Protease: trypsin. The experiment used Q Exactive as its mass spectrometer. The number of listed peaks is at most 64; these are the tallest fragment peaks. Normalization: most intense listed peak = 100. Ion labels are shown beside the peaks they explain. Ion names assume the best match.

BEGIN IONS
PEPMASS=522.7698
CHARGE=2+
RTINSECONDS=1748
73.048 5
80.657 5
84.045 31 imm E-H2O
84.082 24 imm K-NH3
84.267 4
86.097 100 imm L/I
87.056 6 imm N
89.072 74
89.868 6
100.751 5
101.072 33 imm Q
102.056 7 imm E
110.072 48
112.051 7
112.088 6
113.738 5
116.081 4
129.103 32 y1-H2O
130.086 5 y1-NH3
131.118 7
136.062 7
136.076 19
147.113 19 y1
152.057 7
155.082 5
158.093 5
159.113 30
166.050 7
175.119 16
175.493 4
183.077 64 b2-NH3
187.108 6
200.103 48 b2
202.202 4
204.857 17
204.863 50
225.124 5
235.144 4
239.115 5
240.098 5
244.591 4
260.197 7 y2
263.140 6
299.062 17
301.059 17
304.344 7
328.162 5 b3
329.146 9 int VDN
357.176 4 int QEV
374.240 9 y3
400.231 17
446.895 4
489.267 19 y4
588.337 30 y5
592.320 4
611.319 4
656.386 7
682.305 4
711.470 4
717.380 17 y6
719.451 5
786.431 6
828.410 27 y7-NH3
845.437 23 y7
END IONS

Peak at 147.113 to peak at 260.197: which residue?
The match is leucine or isoleucine (L/I): gap 113.084, residue mass 113.084.

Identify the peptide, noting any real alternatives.
AQQEVDNLK
Conf.: 99%

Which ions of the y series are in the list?
y1, y2, y3, y4, y5, y6 and y7.

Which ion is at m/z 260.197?
Peak m/z 260.197 -> y2: the last 2 residues (LK), charge 1+.